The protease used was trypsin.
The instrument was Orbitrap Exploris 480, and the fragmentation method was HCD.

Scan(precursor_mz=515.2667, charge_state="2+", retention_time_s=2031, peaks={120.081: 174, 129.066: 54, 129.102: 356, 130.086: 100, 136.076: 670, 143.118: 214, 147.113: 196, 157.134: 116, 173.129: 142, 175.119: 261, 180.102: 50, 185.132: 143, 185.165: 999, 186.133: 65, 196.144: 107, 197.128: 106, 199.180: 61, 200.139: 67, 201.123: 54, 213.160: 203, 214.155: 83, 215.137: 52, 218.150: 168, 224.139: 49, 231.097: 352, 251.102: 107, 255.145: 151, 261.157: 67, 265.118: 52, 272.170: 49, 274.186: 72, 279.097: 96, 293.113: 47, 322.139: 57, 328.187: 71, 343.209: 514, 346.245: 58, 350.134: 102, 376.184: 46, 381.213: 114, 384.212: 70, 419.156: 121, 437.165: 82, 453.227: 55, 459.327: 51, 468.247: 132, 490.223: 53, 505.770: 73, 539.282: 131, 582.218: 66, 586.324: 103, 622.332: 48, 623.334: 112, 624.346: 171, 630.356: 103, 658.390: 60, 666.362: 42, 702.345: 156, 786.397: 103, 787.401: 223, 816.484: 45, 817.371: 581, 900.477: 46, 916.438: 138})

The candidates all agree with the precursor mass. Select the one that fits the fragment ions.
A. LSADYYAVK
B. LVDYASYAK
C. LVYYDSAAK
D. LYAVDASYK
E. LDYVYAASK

B, sequence LVDYASYAK. The matched b and y ions number 3 for A, 10 for B, 6 for C, 3 for D and 3 for E.

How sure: 99%
Marked peaks: a2 185.165 | Y immonium 136.076 | y7 817.371 | y1-18 129.102 | b2 213.160 | y1 147.113 | y2 218.150 | y6 702.345 | y8 916.438 | y4 468.247 | y5 539.282 | y3 381.213 | int(SY) 251.102 | int(DYA) 350.134 | y1-17 130.086 | int(DY) 279.097 | int(DYAS) 437.165 | b3 328.187 | y2-18 200.139 | int(YAS) 322.139 | y2-17 201.123